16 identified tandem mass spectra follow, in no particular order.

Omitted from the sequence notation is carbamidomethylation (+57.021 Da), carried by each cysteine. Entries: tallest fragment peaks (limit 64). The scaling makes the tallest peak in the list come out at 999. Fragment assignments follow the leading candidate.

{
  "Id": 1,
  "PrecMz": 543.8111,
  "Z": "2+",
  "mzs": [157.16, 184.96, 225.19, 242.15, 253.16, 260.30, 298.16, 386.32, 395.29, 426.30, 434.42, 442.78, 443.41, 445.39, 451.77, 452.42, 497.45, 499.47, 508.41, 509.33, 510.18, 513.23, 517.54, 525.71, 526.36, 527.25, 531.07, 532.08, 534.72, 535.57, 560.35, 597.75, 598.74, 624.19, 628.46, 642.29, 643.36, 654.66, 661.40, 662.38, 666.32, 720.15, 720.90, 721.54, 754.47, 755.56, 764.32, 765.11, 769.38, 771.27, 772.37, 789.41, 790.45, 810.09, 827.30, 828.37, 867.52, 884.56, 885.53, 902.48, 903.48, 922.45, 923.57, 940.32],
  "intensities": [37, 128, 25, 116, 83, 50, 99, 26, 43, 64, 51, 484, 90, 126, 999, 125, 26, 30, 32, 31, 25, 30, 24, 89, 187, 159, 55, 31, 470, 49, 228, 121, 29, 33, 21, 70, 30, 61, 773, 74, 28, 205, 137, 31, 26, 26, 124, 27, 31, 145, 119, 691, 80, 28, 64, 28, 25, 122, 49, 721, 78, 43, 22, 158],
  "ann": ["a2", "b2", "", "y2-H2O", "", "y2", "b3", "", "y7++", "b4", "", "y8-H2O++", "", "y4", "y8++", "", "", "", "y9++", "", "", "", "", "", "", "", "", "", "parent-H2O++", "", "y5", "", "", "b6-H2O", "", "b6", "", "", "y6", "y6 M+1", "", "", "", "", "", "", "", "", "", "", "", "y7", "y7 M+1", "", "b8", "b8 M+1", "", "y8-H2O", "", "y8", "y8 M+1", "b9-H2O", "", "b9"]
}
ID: AILQTDGQLK
Estimated confidence: very strong
Lower-ranked matches: none found
Elemental formula: C47H83N13O16; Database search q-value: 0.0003; Precursor neutral mass: 1085.608 Da

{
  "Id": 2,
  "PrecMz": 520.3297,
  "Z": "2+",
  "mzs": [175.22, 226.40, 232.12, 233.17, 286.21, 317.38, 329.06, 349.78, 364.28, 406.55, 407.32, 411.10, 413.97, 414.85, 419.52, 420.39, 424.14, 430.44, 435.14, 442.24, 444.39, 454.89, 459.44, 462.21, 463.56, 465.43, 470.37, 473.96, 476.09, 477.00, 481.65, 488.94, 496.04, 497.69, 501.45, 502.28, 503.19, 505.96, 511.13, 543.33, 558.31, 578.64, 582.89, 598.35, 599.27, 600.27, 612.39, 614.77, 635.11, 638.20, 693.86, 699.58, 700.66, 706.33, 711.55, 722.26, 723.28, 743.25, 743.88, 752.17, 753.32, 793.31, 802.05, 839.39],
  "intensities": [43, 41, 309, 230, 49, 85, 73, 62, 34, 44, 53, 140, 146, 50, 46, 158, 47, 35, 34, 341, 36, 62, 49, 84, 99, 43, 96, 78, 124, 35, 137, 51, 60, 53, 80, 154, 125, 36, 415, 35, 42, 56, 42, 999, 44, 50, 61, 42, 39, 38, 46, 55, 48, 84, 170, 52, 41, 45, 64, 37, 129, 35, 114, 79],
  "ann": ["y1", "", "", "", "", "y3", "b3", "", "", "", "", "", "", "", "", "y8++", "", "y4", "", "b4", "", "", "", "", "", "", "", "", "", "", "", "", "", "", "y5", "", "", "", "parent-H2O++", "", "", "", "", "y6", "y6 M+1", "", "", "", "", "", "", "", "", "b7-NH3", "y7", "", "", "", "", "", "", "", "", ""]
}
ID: LSQLPALAAR
Estimated confidence: very strong
Lower-ranked matches: none found
Elemental formula: C46H82N14O13; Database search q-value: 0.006; Precursor neutral mass: 1038.645 Da

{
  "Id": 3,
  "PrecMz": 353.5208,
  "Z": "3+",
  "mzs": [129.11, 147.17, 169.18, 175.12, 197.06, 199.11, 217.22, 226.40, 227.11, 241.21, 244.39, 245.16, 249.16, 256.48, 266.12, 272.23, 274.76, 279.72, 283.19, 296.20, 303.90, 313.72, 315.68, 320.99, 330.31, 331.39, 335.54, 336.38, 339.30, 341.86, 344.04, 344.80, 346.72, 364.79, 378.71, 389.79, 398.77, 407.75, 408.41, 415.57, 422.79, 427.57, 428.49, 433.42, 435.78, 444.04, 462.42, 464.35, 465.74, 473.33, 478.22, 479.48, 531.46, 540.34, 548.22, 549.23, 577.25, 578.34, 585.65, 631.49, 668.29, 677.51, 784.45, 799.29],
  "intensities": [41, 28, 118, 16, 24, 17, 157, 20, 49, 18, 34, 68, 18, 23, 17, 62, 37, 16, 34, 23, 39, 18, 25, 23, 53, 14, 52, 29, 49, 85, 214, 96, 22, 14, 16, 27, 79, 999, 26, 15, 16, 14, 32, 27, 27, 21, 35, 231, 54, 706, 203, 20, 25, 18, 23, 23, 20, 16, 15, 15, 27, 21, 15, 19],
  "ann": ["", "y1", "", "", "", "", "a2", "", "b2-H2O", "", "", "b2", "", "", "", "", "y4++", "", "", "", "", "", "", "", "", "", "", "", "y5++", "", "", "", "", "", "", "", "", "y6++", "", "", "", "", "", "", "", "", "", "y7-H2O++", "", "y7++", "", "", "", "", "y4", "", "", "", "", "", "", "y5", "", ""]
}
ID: IMHECIKK
Estimated confidence: very strong
Lower-ranked matches: none found
Elemental formula: C45H79N13O12S2; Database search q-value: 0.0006; Precursor neutral mass: 1057.541 Da

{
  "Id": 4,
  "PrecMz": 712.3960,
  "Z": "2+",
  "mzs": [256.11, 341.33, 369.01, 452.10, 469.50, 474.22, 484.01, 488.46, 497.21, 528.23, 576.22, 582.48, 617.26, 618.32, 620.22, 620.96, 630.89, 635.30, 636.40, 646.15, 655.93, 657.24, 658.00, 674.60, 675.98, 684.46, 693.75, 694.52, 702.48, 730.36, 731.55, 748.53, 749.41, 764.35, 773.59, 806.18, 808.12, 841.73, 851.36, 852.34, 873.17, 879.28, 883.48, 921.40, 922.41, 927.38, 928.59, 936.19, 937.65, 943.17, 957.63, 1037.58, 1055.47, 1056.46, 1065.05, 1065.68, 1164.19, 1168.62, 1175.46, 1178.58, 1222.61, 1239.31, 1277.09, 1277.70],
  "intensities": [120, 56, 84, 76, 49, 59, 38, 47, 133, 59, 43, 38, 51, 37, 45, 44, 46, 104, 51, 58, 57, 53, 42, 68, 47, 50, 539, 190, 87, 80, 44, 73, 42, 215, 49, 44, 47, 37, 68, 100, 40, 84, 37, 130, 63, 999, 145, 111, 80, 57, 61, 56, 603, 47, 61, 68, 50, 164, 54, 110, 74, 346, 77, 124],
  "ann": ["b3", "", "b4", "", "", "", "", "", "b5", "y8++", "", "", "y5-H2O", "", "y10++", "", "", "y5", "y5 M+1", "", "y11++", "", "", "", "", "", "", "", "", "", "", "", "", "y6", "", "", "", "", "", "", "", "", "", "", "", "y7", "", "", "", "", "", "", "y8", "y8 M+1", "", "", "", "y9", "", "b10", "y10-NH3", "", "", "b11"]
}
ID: IAALQYEFEIVK
Estimated confidence: very strong
Lower-ranked matches: none found
Elemental formula: C68H106N14O19; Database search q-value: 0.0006; Precursor neutral mass: 1422.777 Da

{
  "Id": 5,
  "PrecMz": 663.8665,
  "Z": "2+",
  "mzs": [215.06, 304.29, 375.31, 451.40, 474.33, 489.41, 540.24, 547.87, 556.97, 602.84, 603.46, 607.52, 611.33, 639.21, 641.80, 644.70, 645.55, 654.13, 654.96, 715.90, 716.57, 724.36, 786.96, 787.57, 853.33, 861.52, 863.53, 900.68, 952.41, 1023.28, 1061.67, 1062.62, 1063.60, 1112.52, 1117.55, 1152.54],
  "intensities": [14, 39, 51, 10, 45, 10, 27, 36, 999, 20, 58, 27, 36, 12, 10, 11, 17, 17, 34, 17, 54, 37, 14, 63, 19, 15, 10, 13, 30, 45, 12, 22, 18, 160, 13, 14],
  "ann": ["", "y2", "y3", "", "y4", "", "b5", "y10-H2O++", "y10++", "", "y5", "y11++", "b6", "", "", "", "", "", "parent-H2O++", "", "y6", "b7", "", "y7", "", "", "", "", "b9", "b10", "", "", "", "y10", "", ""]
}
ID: ITPDLALEVAER
Estimated confidence: very strong
Lower-ranked matches: none found
Elemental formula: C58H99N15O20; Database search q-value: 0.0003; Precursor neutral mass: 1325.718 Da

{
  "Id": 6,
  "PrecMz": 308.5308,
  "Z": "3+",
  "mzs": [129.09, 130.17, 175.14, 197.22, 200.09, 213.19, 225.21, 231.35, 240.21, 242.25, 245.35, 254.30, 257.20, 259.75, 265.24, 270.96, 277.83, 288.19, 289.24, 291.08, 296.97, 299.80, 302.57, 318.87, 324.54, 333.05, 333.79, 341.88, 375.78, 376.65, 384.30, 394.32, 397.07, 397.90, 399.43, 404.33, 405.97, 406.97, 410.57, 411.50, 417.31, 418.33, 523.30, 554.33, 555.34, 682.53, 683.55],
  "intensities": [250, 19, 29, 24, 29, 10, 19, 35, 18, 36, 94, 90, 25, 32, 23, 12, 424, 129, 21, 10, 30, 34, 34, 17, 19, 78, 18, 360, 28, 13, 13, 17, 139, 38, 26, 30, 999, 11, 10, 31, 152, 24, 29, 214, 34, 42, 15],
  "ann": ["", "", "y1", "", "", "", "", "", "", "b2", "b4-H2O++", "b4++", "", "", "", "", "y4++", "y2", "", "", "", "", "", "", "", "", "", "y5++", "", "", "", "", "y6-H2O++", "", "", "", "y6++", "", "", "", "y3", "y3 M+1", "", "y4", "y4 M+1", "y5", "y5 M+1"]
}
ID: IKKHELR
Estimated confidence: very strong
Lower-ranked matches: none found
Elemental formula: C41H74N14O10; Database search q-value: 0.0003; Precursor neutral mass: 922.571 Da

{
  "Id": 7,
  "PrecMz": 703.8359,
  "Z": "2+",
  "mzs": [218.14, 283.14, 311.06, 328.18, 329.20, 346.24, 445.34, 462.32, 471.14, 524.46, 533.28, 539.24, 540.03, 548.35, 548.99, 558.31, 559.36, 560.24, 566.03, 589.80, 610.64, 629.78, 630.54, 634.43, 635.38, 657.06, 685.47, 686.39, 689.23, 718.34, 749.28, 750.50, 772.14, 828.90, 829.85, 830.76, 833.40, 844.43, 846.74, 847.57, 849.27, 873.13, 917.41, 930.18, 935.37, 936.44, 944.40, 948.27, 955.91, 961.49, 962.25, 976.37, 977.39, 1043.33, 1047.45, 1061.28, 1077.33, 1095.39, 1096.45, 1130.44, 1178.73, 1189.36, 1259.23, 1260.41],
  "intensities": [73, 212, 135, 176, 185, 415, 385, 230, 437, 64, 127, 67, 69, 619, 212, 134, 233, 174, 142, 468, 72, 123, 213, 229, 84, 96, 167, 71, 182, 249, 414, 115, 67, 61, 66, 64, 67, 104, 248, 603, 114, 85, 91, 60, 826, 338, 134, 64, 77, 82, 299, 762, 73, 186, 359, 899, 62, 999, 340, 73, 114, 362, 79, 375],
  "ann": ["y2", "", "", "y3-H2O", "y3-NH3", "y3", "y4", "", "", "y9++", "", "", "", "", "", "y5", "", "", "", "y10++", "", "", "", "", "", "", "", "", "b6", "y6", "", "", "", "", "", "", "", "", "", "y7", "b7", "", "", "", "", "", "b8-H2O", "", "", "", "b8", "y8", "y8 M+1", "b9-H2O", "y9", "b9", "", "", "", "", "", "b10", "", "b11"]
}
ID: LDMAEECLVQAK
Estimated confidence: very strong
Lower-ranked matches: none found
Elemental formula: C58H99N15O21S2; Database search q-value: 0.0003; Precursor neutral mass: 1405.657 Da

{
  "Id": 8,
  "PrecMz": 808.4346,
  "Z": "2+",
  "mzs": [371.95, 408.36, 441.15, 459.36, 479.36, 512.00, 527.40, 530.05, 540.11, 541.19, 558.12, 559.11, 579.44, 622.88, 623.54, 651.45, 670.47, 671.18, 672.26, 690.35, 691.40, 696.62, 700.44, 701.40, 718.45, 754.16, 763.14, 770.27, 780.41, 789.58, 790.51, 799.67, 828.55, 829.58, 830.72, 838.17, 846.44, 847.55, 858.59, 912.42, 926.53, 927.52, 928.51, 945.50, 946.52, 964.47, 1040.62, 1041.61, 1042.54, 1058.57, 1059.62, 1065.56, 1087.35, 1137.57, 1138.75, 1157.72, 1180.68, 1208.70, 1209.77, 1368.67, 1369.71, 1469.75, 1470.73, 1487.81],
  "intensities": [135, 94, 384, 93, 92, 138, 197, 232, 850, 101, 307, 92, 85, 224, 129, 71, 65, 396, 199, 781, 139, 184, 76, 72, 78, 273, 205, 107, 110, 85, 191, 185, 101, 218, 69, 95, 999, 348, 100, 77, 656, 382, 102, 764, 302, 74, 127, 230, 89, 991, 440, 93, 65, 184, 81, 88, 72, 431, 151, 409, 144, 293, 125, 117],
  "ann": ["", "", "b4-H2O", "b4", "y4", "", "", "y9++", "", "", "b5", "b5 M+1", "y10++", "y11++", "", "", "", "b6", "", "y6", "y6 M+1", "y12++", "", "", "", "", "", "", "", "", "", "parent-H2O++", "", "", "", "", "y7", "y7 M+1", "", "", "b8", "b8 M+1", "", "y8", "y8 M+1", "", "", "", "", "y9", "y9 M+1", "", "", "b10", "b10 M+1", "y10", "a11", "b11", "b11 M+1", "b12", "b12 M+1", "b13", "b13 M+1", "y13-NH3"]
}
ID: [-17.0265]-QLFSVLVRPNACTK
Estimated confidence: very strong
Lower-ranked matches: none found
Elemental formula: C72H118N20O20S; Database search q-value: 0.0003; Precursor neutral mass: 1614.855 Da

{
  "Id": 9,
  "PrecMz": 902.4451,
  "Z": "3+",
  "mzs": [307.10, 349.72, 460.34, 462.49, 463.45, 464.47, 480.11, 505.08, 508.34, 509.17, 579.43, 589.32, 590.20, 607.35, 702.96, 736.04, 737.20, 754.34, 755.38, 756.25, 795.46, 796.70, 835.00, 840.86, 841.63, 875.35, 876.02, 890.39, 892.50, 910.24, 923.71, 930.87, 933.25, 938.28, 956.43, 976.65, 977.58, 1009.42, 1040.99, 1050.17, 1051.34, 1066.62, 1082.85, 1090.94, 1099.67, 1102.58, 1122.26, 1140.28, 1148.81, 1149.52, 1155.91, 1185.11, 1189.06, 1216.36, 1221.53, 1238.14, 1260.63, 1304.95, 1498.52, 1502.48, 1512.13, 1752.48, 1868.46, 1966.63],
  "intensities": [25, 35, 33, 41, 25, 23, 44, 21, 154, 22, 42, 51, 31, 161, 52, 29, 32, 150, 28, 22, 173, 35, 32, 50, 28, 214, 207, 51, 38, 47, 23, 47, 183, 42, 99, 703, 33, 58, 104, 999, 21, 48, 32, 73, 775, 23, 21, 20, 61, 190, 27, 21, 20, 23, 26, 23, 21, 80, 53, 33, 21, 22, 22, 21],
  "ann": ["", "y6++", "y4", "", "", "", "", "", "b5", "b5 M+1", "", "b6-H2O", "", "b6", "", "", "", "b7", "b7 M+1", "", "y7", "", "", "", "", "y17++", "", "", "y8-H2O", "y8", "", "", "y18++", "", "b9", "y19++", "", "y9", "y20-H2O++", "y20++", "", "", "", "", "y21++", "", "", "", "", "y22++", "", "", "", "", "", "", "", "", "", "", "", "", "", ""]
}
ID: GFGFVVFSDPSSVDAALVDPHTLDGR
Estimated confidence: very strong
Lower-ranked matches: none found
Elemental formula: C122H181N31O39; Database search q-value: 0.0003; Precursor neutral mass: 2704.313 Da

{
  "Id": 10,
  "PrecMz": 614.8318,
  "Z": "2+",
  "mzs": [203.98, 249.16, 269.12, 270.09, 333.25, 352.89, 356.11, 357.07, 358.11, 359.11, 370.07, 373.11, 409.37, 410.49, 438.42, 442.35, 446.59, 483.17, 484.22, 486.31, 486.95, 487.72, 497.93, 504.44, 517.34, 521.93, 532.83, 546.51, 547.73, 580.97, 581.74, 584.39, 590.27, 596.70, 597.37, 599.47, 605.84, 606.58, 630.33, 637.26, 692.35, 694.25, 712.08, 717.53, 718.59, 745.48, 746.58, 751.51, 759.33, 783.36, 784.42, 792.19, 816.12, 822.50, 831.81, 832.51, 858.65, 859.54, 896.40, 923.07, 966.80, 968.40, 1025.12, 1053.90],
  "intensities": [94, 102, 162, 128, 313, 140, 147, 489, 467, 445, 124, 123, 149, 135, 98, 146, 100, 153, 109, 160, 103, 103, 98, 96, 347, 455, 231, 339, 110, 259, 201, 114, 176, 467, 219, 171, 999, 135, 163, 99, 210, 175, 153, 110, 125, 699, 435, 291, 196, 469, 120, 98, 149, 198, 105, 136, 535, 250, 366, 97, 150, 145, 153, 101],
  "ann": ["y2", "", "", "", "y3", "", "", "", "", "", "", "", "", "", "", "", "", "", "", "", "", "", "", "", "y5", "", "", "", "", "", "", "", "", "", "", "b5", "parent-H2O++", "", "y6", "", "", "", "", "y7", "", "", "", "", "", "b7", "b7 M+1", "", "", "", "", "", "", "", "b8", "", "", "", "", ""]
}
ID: [-17.0265]-QWLTSLAIEGK
Estimated confidence: very strong
Lower-ranked matches: none found
Elemental formula: C57H89N13O17; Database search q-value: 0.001; Precursor neutral mass: 1227.649 Da

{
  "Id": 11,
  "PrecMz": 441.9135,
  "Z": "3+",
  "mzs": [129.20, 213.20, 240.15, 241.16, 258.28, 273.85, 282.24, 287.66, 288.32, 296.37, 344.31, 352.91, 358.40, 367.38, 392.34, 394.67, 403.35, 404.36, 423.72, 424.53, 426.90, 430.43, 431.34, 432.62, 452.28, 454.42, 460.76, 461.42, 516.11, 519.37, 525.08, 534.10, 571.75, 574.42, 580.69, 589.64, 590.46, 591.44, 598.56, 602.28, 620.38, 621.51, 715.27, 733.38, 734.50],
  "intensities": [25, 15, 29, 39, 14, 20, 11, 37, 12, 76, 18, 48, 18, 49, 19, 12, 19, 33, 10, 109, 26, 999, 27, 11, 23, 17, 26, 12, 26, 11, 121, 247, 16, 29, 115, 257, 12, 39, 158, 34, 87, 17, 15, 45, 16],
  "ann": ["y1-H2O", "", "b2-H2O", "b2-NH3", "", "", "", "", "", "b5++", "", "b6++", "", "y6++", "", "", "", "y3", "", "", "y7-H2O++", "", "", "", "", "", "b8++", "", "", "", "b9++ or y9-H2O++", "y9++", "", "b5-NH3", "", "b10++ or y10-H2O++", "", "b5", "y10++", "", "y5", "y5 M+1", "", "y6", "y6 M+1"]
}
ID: KEPVHLTDKEK
Estimated confidence: very strong
Lower-ranked matches: none found
Elemental formula: C58H98N16O19; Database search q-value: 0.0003; Precursor neutral mass: 1322.719 Da

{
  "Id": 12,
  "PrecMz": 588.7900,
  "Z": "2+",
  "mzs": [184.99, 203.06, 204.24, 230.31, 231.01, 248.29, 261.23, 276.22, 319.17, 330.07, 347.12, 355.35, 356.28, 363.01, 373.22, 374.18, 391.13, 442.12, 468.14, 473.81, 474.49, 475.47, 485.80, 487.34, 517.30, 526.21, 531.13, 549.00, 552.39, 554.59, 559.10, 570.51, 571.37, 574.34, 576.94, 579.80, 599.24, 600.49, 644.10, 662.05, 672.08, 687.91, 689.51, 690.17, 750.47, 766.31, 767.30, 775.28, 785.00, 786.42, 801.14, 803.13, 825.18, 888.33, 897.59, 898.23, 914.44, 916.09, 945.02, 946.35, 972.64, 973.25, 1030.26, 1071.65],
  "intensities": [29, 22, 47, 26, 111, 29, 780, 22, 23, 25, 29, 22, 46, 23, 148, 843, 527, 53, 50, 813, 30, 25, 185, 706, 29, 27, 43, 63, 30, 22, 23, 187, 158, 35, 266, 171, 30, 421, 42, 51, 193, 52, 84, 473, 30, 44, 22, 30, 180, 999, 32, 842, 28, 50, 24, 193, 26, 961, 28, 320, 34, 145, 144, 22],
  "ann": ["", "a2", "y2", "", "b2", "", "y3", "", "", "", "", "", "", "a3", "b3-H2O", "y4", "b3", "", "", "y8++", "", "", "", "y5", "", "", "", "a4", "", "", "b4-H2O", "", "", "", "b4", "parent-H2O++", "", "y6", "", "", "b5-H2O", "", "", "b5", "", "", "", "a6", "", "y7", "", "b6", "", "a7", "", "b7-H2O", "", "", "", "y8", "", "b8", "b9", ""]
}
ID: DDCWLIIGGK
Estimated confidence: very strong
Lower-ranked matches: none found
Elemental formula: C52H81N13O16S; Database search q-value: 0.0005; Precursor neutral mass: 1175.565 Da

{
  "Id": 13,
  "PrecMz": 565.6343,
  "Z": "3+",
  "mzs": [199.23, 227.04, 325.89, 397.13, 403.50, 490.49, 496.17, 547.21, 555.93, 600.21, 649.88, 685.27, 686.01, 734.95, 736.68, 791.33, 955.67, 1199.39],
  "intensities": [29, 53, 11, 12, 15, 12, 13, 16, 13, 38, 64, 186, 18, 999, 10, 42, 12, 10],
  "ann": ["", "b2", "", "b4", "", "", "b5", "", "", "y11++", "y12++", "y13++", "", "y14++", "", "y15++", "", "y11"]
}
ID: ILVAVDEGDESVHALK
Estimated confidence: strong
Lower-ranked matches: none found
Elemental formula: C74H123N19O26; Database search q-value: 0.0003; Precursor neutral mass: 1693.881 Da

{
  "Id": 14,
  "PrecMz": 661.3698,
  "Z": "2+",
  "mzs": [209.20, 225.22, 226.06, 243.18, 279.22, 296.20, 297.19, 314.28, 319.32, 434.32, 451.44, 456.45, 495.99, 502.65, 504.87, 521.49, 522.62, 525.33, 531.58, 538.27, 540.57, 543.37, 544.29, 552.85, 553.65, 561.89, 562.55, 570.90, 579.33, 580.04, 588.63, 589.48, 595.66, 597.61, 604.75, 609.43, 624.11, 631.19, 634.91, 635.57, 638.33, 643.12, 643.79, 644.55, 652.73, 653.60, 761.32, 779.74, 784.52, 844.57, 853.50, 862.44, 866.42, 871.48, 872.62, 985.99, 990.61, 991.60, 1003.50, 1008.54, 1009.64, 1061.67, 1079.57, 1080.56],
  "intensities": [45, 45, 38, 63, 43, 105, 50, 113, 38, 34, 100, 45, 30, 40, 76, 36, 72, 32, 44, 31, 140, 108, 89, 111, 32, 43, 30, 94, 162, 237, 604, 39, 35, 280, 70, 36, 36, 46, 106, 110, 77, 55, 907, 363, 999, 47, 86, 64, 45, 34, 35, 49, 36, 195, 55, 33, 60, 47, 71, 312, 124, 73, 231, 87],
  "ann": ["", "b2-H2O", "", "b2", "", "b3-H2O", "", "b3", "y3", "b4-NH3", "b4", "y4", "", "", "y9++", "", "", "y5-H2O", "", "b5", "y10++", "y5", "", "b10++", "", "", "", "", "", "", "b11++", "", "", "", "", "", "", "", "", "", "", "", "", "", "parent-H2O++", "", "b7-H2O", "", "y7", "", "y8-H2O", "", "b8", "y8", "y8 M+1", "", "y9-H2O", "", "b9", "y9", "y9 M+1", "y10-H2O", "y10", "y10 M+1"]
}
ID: NKAHSKLSHTAK
Estimated confidence: very strong
Lower-ranked matches: none found
Elemental formula: C56H96N20O17; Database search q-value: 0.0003; Precursor neutral mass: 1320.725 Da

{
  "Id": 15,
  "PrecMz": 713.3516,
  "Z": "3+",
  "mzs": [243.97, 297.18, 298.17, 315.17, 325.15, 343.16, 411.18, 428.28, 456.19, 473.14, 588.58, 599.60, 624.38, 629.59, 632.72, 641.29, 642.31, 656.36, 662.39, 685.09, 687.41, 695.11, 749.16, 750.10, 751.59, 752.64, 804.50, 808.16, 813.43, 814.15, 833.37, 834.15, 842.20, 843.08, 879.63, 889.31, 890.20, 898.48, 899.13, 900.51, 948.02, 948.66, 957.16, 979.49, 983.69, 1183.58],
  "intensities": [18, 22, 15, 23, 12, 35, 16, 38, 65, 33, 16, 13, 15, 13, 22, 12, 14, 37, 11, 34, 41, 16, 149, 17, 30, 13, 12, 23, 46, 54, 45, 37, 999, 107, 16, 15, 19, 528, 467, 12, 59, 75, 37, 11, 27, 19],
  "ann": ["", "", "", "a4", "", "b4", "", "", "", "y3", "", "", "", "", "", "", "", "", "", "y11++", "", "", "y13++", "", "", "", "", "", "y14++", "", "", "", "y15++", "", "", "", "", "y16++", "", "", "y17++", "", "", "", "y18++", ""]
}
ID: GDAVLGEGASESLHVKDYKY
Estimated confidence: very strong
Lower-ranked matches: none found
Elemental formula: C94H144N24O33; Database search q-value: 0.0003; Precursor neutral mass: 2137.033 Da

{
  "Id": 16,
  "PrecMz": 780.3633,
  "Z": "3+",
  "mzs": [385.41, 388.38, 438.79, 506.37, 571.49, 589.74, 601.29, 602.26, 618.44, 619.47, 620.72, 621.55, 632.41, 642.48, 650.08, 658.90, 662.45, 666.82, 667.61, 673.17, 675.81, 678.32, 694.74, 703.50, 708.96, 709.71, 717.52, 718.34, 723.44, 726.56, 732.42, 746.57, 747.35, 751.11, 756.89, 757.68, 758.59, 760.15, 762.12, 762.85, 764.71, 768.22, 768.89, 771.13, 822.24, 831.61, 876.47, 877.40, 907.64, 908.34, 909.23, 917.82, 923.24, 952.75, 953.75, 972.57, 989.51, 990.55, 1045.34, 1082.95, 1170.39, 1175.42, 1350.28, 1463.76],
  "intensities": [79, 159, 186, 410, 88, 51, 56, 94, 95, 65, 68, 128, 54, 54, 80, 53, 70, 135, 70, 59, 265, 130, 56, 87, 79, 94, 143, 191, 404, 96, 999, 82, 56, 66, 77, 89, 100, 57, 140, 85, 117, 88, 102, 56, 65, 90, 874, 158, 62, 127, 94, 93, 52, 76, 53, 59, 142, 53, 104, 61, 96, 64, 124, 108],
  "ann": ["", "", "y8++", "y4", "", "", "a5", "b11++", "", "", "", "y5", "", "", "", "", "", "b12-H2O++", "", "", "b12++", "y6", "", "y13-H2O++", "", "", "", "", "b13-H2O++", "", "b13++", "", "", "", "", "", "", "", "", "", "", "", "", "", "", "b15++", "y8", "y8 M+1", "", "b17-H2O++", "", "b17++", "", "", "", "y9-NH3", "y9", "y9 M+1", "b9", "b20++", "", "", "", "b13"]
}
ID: FSAWHSEAETGFITPGDTMVR
Estimated confidence: strong
Lower-ranked matches: none found
Elemental formula: C104H151N27O33S; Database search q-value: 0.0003; Precursor neutral mass: 2338.068 Da

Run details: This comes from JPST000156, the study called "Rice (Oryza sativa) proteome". organism=Oryza sativa. Tryptic digests of cultured rice cell proteins, optionally fractionated by SCX or IEF; nanoLC-MS/MS on an LTQ Orbitrap hybrid ion trap-orbitrap. Digestion was done with trypsin. Mass spectrometer: LTQ Orbitrap. Fragments were measured at unit resolution, so match them within 0.5 m/z.